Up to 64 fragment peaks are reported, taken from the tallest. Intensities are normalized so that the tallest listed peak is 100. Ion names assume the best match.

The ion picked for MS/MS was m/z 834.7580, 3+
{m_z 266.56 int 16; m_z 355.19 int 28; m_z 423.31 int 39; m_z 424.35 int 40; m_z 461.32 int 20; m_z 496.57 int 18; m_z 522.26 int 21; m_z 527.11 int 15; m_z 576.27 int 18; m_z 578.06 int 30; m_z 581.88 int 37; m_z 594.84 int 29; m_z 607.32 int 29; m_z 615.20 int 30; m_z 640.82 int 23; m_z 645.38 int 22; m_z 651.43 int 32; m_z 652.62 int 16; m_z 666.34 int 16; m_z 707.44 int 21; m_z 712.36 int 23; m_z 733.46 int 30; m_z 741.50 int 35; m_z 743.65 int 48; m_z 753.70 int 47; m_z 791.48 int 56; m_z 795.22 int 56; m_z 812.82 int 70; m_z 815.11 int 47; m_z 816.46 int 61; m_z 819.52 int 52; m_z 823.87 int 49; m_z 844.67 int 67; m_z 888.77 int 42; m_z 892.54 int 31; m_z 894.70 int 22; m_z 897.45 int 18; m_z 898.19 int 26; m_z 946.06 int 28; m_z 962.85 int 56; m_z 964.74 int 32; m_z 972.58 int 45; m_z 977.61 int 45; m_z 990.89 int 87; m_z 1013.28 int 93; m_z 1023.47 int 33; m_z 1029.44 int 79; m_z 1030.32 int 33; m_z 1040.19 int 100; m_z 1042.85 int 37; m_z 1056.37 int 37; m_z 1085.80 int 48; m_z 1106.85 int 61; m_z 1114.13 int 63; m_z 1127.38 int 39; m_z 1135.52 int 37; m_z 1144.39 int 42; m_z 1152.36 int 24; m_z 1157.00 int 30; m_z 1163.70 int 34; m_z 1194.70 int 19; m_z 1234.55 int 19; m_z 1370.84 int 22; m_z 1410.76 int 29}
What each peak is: y14^2+ (645.38); y19^3+ (594.84); b4 (461.32); b11^2+ (607.32); b13^2+ +AE (707.44); b21^2+ (1029.44); y8-18 (741.50); y20^2+ or b20^2+ (964.74)
Peptide candidates:
1. LLSFLFSNYAGAEAGDSAGGKK(cam)GGK, outside chance
2. LLSFLFSNYAGAEAGDSAGGK(cam)KGGK, outside chance
3. LLSFLFSNYAGAEAGD(cam)SAGGKKGGK, outside chance
Observed mass: 2501.252 Da

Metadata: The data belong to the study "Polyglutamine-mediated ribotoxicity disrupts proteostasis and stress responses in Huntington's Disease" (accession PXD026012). The study's record names Homo sapiens and Mus musculus. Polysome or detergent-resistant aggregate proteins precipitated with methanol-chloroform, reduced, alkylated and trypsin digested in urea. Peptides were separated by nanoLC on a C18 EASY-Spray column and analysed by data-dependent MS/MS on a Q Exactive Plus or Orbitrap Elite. Sample details: method: CID, ion trap MS/MS peak list (MaxQuant). For digestion, trypsin was used. Fragment masses are of low resolution, good to about 0.5 m/z.